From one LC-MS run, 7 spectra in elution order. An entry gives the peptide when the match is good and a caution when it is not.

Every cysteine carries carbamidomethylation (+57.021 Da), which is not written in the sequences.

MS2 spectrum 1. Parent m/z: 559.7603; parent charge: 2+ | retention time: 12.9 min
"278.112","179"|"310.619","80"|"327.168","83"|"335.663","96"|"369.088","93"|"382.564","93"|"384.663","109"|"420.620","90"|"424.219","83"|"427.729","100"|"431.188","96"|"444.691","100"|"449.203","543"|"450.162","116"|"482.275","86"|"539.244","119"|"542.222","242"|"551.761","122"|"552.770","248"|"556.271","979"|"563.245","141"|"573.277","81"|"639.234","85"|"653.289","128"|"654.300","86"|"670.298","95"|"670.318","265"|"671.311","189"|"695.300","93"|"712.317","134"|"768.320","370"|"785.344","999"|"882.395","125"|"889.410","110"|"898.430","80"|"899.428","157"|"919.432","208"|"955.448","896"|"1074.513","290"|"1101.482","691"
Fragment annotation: no assignments
What it could be: no reliable match

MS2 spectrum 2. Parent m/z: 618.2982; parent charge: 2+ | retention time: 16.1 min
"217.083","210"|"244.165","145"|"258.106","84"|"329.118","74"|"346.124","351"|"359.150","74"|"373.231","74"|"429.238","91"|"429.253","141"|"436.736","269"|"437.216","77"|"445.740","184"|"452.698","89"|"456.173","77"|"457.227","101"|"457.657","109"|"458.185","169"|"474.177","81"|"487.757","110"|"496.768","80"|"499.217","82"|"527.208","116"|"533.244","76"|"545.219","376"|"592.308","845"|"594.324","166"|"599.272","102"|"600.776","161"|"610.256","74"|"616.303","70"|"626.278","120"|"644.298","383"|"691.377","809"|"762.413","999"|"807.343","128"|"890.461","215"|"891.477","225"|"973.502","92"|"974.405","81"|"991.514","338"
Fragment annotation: no assignments
What it could be: no peptide assigned

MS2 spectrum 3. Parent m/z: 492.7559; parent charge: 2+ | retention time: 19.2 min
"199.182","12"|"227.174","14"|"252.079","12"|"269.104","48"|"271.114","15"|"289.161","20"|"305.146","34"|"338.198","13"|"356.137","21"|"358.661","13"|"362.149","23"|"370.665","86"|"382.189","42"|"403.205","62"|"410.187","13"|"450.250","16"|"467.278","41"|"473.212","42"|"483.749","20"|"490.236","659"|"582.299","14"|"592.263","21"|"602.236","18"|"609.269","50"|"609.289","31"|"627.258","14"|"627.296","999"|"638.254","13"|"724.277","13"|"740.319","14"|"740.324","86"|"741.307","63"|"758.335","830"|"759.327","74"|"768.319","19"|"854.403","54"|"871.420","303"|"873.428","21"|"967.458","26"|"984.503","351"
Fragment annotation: no assignments
What it could be: no confident match

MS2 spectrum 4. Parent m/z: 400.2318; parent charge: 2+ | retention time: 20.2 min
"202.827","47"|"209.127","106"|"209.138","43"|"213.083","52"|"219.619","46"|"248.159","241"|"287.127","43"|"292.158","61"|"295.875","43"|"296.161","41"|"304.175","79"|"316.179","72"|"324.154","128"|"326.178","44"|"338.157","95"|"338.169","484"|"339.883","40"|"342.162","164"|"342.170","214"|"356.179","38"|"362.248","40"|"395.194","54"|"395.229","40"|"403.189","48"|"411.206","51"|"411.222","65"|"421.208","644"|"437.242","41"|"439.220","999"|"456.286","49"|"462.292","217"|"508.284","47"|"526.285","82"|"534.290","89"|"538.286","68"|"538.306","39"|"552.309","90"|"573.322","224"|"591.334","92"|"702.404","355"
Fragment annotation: no assignments
What it could be: no confident match

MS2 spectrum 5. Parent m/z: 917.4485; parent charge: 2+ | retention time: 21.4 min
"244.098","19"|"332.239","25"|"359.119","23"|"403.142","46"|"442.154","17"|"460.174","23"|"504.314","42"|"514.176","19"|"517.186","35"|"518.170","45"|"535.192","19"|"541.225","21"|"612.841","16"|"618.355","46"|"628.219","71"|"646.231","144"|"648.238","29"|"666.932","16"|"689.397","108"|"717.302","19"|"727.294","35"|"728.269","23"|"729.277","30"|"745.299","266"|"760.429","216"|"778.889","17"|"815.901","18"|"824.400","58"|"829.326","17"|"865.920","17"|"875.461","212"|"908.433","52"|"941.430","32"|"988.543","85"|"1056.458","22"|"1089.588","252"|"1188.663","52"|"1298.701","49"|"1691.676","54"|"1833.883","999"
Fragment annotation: no assignments
What it could be: unidentified

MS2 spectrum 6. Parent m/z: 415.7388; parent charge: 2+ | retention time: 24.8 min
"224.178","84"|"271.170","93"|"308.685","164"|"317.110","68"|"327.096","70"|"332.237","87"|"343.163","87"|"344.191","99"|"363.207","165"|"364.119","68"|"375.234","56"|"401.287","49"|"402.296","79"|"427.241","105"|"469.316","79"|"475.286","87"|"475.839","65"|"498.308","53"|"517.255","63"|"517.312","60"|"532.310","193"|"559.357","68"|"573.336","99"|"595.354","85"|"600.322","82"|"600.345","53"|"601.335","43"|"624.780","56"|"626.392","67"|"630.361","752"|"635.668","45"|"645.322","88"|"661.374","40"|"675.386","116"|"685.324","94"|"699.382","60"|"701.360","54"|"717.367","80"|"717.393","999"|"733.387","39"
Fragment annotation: y3 (401.29); y5 (573.34); y6 (630.36); y7 (717.39); y4-H2O (498.31); y7-H2O (699.38); internal SGGD (317.11); internal GGDL (343.16)
What it could be:
- LSGGDLIR (0.80)

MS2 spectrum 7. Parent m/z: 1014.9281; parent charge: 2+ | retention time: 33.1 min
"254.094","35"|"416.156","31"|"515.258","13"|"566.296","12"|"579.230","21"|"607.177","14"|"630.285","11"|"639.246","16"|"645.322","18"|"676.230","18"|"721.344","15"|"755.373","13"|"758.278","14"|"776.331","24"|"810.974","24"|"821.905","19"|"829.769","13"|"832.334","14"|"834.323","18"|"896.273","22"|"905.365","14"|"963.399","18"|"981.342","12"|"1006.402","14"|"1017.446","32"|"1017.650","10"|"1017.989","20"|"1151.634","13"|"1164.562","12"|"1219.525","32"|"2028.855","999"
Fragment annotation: no assignments
What it could be: unassigned

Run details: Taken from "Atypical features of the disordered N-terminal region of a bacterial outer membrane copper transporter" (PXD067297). Material from Caulobacter vibrioides NA1000 was analysed. Sample conditions: strain: NA1000; medium: PYE. Enzyme used for proteolysis: trypsin. Acquisition instrument: timsTOF Pro.